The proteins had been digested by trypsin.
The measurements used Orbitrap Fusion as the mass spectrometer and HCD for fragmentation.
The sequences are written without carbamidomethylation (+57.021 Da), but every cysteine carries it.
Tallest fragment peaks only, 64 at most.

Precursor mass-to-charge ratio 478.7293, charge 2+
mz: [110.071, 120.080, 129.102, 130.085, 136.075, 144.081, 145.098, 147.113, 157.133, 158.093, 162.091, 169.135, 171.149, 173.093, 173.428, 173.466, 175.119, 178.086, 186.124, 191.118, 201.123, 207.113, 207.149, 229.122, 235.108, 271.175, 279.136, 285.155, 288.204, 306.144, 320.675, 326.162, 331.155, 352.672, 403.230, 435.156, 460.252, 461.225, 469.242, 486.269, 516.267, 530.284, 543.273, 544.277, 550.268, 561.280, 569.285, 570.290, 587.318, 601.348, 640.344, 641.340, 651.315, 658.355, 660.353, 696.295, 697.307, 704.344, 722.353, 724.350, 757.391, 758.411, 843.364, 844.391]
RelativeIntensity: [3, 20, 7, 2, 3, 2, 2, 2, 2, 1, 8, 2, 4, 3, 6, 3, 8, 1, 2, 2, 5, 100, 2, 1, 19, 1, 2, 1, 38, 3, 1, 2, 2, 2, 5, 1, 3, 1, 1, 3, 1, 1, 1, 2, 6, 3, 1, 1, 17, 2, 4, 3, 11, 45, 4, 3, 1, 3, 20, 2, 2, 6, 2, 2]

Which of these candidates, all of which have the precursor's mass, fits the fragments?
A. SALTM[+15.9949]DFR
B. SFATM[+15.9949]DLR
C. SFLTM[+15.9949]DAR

B, i.e. SFATM[+15.9949]DLR. Tally of matched b and y ions: 1 for A, 9 for B and 3 for C.

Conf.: confident
Annotated peaks:
- a2, 207.113
- y6-CH4SO, 658.355
- y2, 288.204
- immonium F, 120.080
- y6, 722.353
- b2, 235.108
- y5-CH4SO, 587.318
- y5, 651.315
- y1, 175.119
- y4, 550.268
- y3, 403.230
- y4-CH4SO, 486.269
- y6-H2O, 704.344
- int. AT, 173.093
- b3, 306.144
- y6-H2O^2, 352.672
- y5^2, 326.162
- int. AT-CO, 145.098
- y2-NH3, 271.175
- int. ATM[+15.9949]D, 435.156
- y1-NH3, 158.093